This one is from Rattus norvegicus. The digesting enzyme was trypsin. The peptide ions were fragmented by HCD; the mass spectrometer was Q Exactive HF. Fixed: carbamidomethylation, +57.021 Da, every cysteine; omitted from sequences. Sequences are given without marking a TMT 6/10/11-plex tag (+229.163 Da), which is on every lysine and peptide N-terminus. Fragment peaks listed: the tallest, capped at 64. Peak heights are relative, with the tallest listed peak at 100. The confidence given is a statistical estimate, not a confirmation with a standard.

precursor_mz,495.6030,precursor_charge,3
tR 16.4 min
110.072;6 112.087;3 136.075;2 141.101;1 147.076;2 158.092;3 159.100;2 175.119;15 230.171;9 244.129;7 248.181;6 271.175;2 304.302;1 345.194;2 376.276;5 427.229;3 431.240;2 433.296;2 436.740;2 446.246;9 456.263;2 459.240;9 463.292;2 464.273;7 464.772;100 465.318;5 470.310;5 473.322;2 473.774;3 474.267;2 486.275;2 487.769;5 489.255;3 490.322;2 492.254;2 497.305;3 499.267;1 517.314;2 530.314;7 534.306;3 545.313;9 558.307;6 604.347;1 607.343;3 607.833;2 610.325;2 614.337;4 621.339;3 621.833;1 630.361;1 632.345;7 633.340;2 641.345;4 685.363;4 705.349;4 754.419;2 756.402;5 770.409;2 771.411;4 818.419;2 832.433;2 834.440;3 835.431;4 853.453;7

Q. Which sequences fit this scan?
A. DTVSPASRPTPQ (confidence 99%)

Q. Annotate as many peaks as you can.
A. 112.087 [immonium R-NH3]; 147.076 [y1]; 230.171 [tag ion]; 244.129 [y2]; 345.194 [b1]; 427.229 [y8^2]; 446.246 [b2]; 517.314 [a3]; 545.313 [b3]; 604.347 [a4]; 614.337 [b4-H2O]; 621.339 [b10^2]; 632.345 [b4]; 685.363 [y6]; 756.402 [y7]; 853.453 [y8]

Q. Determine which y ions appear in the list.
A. y1, y2, y6, y7 and y8.

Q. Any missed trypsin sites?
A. No.

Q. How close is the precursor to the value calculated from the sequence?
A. Error in ppm: +2.6 (calculated m/z 495.6017).